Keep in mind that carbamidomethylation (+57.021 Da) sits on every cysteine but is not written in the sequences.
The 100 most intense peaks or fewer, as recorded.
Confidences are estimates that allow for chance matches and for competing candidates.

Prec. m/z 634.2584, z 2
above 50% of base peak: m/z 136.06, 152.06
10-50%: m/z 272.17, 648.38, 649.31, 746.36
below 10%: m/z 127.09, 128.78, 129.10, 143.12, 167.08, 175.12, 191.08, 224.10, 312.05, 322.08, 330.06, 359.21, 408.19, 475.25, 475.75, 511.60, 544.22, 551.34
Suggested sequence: EAPGS[+79.9663]PPLS[+79.9663]PR (very strong, 99%)
Mods: phosphorylation on S5 and phosphorylation on S9
Theoretical neutral mass: 1266.5047 Da
Mass error: -1.9 ppm
Backbone bonds with an ion: 4 of 10
Protein match: B-cell CLL/lymphoma 9-like protein (BCL9L, Q86UU0)
Protein's organism: Homo sapiens
Fragment matches:
y1 175.12
y2 272.17
int. PGS[+79.9663] 322.08
y7-H3PO4++ 408.19
y5-H3PO4 551.34
y6-H3PO4 648.38
y5 649.31
y6 746.36

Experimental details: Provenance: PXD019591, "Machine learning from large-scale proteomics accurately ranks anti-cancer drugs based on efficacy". Material from Homo sapiens was analysed. Conditions of this sample: material: cancer cell line. Proteolytic enzyme: trypsin. The experiment used Q Exactive Plus as its mass spectrometer.